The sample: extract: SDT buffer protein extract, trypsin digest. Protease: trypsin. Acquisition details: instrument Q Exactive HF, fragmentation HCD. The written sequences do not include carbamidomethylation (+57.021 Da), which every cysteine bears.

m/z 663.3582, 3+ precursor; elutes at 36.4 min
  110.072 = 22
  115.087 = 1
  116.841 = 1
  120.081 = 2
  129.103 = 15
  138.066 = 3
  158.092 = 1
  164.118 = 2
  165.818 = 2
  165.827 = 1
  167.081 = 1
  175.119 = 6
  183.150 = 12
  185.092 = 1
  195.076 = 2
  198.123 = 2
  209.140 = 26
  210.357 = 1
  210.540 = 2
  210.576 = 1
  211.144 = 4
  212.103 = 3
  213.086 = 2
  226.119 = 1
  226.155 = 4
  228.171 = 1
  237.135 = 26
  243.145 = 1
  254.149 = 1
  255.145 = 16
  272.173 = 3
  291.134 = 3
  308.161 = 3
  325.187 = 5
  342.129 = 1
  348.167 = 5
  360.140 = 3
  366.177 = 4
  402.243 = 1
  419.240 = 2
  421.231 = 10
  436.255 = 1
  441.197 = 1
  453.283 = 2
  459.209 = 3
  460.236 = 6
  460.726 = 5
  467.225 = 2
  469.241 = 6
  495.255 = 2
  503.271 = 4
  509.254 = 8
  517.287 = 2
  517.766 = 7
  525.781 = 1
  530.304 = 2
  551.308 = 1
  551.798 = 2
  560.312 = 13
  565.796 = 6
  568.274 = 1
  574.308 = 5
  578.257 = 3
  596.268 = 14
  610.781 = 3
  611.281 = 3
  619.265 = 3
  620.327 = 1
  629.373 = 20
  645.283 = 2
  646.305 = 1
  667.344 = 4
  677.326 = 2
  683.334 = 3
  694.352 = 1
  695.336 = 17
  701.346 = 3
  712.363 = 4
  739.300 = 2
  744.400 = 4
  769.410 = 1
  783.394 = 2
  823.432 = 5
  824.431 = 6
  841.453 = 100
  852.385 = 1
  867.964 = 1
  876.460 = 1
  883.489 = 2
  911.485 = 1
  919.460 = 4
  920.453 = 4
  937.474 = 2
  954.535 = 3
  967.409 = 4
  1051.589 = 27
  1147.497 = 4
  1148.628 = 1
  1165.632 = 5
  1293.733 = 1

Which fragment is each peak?
imm(H) (110.072) | y1-NH3 (158.092) | y1 (175.119) | PL-CO internal (183.150) | PD-CO internal (185.092) | a2 (209.140) | PL internal (211.144) | NP internal (212.103) | PD internal (213.086) | VK internal (228.171) | b2 (237.135) | KN internal (243.145) | NPL internal (325.187) | ETE-H2O internal (342.129) | ETE internal (360.140) | b3 (366.177) | y3 (402.243) | y7 2+ (421.231) | KNPL internal (453.283) | VETE internal (459.209) | b8-H2O 2+ (460.236) | b8-NH3 2+ (460.726) | b4 (467.225) | b8 2+ (469.241) | b9-NH3 2+ (509.254) | b9 2+ (517.766) | y4 (530.304) | b10-NH3 2+ (565.796) | a5 (568.274) | b10 2+ (574.308) | b5-H2O (578.257) | b5 (596.268) | y5 (629.373) | a6 (667.344) | b6-H2O (677.326) | b6 (695.336) | y6 (744.400) | b7 (823.432) | y7-NH3 (824.431) | y7 (841.453) | y15 2+ (876.460) | b8-H2O (919.460) | b8-NH3 (920.453) | b8 (937.474) | y8 (954.535) | y9 (1051.589) | y10 (1165.632) | y11 (1293.733)

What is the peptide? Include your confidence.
{"HVETEVKNPLPDVQNIR": "very strong"}